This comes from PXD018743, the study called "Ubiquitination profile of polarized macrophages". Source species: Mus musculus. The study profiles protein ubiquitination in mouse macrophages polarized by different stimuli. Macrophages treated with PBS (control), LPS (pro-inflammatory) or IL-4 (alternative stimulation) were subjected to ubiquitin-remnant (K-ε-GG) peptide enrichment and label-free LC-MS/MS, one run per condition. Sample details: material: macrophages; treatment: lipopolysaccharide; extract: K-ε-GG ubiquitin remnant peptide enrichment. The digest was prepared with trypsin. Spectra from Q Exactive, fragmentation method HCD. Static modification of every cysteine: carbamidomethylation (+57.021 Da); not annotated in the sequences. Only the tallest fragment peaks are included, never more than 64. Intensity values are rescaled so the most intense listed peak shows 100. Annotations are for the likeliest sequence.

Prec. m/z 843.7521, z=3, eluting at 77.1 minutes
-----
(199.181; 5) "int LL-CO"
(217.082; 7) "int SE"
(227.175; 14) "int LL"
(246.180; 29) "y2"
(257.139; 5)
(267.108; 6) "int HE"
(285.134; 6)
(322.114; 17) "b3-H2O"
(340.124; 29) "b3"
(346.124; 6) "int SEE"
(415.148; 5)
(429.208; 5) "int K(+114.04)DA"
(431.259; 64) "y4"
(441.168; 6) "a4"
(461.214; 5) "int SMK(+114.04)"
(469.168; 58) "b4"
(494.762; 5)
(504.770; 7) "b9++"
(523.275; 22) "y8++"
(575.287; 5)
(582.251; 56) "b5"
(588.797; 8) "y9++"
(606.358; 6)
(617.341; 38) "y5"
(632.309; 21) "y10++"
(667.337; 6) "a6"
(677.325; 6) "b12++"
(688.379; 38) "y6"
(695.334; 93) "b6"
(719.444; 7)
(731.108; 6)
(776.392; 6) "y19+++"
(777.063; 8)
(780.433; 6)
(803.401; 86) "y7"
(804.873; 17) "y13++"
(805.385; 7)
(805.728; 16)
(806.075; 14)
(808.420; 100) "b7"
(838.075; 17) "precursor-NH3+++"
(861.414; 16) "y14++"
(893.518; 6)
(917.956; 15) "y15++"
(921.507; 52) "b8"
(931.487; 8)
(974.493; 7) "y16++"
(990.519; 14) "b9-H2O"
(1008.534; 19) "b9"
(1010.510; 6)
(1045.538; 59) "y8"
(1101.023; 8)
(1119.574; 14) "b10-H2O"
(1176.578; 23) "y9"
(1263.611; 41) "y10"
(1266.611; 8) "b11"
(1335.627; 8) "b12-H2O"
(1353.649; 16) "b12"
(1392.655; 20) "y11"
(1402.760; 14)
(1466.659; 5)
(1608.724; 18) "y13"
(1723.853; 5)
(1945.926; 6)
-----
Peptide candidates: {"DSHELLLLSEESMK(+114.04)DAWGQVK": "90%"}
Molecular formula: C109H173N29O38S
Monoisotopic mass: 2528.2217 Da
Precursor mass error: +5.0 ppm
Intensity explained: 88%
Backbone bonds with an ion: 17 of 20
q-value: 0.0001
Source protein: Neutrophil cytosol factor 2 (Ncf2, O70145)
Protein positions: 397-417
Taxon: Mus musculus
Residues whose order the peaks leave open: D1-S2, G18-Q19, V20-K21